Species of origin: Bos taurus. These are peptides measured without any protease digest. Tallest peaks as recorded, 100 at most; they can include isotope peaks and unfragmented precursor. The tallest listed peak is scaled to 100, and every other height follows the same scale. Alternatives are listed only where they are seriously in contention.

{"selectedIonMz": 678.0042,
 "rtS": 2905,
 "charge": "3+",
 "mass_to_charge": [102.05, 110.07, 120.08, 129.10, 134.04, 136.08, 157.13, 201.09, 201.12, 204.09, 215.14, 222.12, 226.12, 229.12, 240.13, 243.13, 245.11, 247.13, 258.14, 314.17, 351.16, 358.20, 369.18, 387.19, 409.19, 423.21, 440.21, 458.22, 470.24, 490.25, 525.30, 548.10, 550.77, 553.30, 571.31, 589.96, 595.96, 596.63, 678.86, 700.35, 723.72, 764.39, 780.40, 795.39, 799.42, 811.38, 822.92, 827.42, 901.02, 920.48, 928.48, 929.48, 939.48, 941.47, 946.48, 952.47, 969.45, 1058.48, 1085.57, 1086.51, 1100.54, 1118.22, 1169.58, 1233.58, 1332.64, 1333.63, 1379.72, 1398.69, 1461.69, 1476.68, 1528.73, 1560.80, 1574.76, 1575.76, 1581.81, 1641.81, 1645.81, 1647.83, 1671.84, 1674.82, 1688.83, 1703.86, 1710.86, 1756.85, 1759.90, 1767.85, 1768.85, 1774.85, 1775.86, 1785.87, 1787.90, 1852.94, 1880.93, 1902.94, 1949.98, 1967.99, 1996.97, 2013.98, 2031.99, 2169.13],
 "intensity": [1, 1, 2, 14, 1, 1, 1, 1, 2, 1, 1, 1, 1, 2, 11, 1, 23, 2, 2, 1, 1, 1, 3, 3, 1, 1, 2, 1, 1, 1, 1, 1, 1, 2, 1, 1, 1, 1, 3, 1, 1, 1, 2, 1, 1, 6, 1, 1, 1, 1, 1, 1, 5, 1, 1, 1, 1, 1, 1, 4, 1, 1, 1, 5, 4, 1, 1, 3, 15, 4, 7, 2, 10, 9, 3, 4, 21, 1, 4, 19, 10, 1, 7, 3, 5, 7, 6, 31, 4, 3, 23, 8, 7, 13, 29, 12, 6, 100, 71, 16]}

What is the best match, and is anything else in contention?
EKEAIEVFM(ox)KSSFKDID
ID confidence: 99%

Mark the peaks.
102.05 a1, 120.08 Imm-F, 134.04 y1, 229.12 y2-H2O, 240.13 b2-H2O, 247.13 y2, 258.14 b2, 314.17 int(EAI), 369.18 b3-H2O, 387.19 b3, 423.21 int(FM(ox)K), 440.21 b4-H2O, 458.22 b4, 470.24 y8 2+, 490.25 y4, 553.30 b5-H2O, 571.31 b5, 700.35 b6, 799.42 b7, 811.38 y7, 928.48 b8-H2O, 929.48 b8-H2O isotope, 939.48 y8, 941.47 b16-NH3 2+, 946.48 b8, 1086.51 y9, 1169.58 y10-CH4SO, 1233.58 y10, 1332.64 y11, 1333.63 y11 isotope, 1461.69 y12, 1581.81 y14-CH4SO, 1645.81 y14, 1710.86 y15-CH4SO, 1756.85 y15-H2O, 1767.85 b15-H2O, 1768.85 b15-H2O isotope, 1774.85 y15, 1775.86 y15 isotope, 1785.87 b15, 1880.93 b16-H2O, 1902.94 y16, 2031.99 precursor

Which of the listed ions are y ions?
y1, y2, y4, y7, y8, y9, y10, y11, y12, y14, y15 and y16.